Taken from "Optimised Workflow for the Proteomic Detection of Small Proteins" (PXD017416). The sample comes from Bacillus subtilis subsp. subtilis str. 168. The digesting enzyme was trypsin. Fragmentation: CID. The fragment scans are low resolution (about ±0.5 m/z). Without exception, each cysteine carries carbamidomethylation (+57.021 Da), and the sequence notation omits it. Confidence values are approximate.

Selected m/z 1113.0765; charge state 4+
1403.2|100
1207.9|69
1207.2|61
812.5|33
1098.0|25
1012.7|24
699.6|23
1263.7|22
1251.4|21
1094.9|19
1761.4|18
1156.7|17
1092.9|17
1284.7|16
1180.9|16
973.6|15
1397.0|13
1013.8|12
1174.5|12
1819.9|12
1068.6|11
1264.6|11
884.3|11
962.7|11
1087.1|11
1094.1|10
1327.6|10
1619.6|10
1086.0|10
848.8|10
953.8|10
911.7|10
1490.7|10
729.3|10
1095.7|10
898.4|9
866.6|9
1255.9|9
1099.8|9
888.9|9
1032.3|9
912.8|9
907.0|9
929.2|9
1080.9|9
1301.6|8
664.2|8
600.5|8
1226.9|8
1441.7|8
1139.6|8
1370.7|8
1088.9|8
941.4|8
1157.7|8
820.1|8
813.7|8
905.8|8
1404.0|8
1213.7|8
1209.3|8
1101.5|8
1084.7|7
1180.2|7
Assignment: PETIDQTNASVSQSQQDLIDQLLKPEVQ[+0.9840]ESLTVLVDQLPK via the M+1 peak, 0.15; else PETIDQTNASVSQSQQ[+0.9840]DLIDQLLKPEVQ[+0.9840]ESLTVLVDQLPK, 0.10; else PETIDQTNASVSQ[+0.9840]SQQDLIDQLLKPEVQ[+0.9840]ESLTVLVDQLPK, 0.10; else PETIDQTNASVSQSQ[+0.9840]QDLIDQLLKPEVQ[+0.9840]ESLTVLVDQLPK, 0.10
Observed mass: 4448.277 Da (M+1 peak)
Annotation for the first candidate:
y(7) 812.5
y(9) 1012.7
y(6) 699.6
b(11) 1156.7
y(9) 13C 1013.8
y(17)^2+ 962.7
b(24)^2+ 1327.6
b(20)^2+ 1086.0
y(8) 911.7
y(34)^3+ 1255.9
y(5) 600.5
b(14)-17 1441.7
b(11)-17 or y(20)^2+ 1139.6
b(11) 13C 1157.7
y(7) 13C 813.7